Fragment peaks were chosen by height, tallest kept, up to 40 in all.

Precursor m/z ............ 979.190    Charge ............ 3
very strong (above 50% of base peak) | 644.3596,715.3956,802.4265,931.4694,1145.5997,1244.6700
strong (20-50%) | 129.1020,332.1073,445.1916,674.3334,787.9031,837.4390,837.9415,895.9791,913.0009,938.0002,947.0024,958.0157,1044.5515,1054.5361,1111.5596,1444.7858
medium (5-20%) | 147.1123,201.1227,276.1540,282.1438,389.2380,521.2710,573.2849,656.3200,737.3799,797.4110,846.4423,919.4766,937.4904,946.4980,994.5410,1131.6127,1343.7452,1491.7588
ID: DSELKTPPSVGPPSVTVVTLESAPSALEK
Posterior probability: 99%
Modified residues: none
Chemical formula: C129H215N31O46
Organism: Homo sapiens
Neutral mass: 2934.548 Da
Fragment matches:
| m/z | ion |
|---|---|
| 129.1020 | y1-18 |
| 147.1123 | y1 |
| 201.1227 | internal VT |
| 276.1540 | y2 |
| 282.1438 | internal PPS |
| 332.1073 | b3 |
| 389.2380 | y3 |
| 445.1916 | b4 |
| 573.2849 | b5 |
| 644.3596 | y6 |
| 656.3200 | b6-18 |
| 674.3334 | b6 |
| 715.3956 | y7 |
| 737.3799 | b15-18^2+ |
| 787.9031 | b16-18^2+ |
| 802.4265 | y8 |
| 837.4390 | b17-18^2+ |
| 837.9415 | b17-18^2+ 13C |
| 846.4423 | b17^2+ |
| 895.9791 | b18^2+ |
| 913.0009 | y18^2+ |
| 931.4694 | y9 |
| 937.4904 | b19-18^2+ |
| 938.0002 | b19-18^2+ 13C |
| 946.4980 | b19^2+ |
| 947.0024 | b19^2+ 13C |
| 1044.5515 | y10 |
| 1054.5361 | b10 |
| 1111.5596 | b11 |
| 1131.6127 | y23^2+ |
| 1145.5997 | y11 |
| 1244.6700 | y12 |
| 1343.7452 | y13 |
| 1444.7858 | y14 |
| 1491.7588 | b15 |

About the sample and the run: Sample organism: Homo sapiens. Sample details: strain: K562; material: nuclei; treatment: UV crosslinking; dose: 0.4 J/cm2 UVC; extract: serial poly(A) RNA interactome capture; method: nanoLC-MS/MS Q Exactive Plus, data-dependent; fraction: strong anion exchange pH 11. enzyme=trypsin. Acquired with HCD fragmentation.